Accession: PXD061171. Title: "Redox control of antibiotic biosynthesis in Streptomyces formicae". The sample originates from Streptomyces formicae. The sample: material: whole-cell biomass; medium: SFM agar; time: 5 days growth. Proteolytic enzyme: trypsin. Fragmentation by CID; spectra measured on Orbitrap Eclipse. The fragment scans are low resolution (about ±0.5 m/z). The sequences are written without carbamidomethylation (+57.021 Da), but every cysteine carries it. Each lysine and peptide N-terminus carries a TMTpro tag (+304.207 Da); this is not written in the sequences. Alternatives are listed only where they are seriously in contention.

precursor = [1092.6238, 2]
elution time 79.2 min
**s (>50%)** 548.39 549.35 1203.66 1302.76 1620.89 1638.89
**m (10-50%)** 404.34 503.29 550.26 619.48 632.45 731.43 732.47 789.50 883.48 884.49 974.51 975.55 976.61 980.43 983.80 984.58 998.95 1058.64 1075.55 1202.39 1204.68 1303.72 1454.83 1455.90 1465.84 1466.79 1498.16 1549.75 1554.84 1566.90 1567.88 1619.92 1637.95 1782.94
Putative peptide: VVEVGGEIDVYTAPK (0.99)
Precursor error: -0.2 ppm
Intensity explained: 21%
Bond coverage: 8 of 14
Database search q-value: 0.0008
Residues whose order the peaks leave open: G5-E7, I8-V10, Y11-T12, P14-K15
Fragment annotation:
  548.39 y2
  632.45 b3
  974.51 b7
  731.43 b4
  404.34 b1
  883.48 y5
  975.55 b7 13C
  503.29 b2
  619.48 y3